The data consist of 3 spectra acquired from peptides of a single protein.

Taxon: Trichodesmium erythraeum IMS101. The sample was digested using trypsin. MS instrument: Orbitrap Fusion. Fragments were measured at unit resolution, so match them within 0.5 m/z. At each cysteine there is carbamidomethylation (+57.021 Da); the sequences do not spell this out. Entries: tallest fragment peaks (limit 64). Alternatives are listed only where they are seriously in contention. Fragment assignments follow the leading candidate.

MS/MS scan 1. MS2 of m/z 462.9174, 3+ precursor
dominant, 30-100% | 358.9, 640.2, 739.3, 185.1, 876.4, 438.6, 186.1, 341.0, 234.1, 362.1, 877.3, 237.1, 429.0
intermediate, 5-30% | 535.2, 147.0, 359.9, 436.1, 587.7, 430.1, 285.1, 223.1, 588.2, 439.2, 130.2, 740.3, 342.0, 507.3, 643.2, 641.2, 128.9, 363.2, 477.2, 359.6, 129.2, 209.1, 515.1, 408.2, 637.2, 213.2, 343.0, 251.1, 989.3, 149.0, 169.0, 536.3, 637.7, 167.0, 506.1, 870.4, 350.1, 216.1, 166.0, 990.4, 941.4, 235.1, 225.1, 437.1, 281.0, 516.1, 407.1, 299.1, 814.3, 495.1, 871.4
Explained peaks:
147.0: y1+
234.1: y2+
362.1: y4+
477.2: y5+
640.2: y6+
739.3: y7+
876.4: y8+
438.6: y8++
989.3: y9+
495.1: y9++
587.7: y11++
637.2: y12++
213.2: b2+
216.1: y2-H2O+
185.1: a2+
641.2: y6+ iso1
740.3: y7+ iso1
877.3: y8+ iso1
990.4: y9+ iso1
Sequences that fit:
* IVGQIHVYDGASK | 99%

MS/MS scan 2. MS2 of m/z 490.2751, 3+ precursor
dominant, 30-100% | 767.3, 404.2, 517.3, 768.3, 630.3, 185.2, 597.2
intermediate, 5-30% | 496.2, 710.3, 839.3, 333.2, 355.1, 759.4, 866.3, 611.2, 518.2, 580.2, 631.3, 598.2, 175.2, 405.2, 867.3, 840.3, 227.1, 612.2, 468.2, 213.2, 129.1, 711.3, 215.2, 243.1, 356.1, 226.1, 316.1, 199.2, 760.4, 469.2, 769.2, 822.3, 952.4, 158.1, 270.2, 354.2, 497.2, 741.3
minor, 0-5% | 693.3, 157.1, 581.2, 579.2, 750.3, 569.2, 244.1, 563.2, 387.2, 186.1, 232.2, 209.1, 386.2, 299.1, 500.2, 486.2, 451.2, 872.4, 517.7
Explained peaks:
175.2: y1+
232.2: y2+
333.2: y3+
404.2: y4+
517.3: y5+
630.3: y6+
759.4: y7+
872.4: y8+
243.1: b2+
597.2: b5+
299.1: b5++
710.3: b6+
839.3: b7+
952.4: b8+
157.1: y1-H2O+
386.2: y4-H2O+
387.2: y4-NH3+
500.2: y5-NH3+
741.3: y7-H2O+
451.2: b4-H2O+
579.2: b5-H2O+
580.2: b5-NH3+
693.3: b6-NH3+
822.3: b7-NH3+
468.2: b8-NH3++ or b8-H2O++
405.2: y4+ iso1
581.2: b5-NH3+ iso1
598.2: b5+ iso1
631.3: y6+ iso1
711.3: b6+ iso1
760.4: y7+ iso1
840.3: b7+ iso1
Sequences that fit:
* NKPEQLEIIATGR | 99%

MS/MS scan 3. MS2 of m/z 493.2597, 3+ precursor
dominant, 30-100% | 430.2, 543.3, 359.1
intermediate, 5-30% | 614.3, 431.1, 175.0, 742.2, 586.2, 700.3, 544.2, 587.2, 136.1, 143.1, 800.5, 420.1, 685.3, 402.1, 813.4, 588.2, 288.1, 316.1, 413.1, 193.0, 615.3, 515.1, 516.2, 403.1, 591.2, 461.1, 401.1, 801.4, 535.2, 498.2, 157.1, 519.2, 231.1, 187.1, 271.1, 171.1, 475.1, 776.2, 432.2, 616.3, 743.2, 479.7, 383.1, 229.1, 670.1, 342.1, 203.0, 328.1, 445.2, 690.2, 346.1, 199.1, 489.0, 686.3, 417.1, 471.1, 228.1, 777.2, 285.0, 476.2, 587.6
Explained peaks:
175.0: y1+
288.1: y2+
359.1: y3+
430.2: y4+
543.3: y5+
614.3: y6+
685.3: y7+
800.5: y8+
228.1: b3+
285.0: b4+
157.1: y1-H2O+
271.1: y2-NH3+
413.1: y4-NH3+
136.1: imm Y
431.1: y4+ iso1
544.2: y5+ iso1
615.3: y6+ iso1
686.3: y7+ iso1
801.4: y8+ iso1
Sequences that fit:
* GGIGYTEDAAIAALR | 99%

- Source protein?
  Cob(I)yrinic acid a,c-diamide adenosyltransferase (Tery_4685, Q10VS5).

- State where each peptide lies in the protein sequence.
  IVGQIHVYDGASK (18-30), NKPEQLEIIATGR (154-166), GGIGYTEDAAIAALR (240-254).

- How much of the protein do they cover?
  That is 41 of 377 residues, so 11%.